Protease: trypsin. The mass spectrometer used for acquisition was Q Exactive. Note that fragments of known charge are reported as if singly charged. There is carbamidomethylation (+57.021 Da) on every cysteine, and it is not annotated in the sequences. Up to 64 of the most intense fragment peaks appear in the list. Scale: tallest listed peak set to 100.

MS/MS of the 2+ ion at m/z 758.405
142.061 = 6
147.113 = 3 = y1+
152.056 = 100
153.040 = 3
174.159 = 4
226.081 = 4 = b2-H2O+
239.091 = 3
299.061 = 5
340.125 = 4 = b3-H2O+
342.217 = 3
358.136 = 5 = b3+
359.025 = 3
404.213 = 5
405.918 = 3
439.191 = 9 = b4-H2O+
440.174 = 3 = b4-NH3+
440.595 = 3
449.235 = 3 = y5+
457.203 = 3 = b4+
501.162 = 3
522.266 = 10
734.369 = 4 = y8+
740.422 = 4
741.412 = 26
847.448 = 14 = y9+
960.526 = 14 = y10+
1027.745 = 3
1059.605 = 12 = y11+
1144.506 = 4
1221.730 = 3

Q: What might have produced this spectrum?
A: ENNVVIIVGETGSGK (prob. 99%)

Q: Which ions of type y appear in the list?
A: y1, y5, y8, y9, y10 and y11.

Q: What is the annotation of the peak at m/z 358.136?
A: The identity of the m/z 358.136 peak is b3+: the first 3 residues (ENN), charge 1+.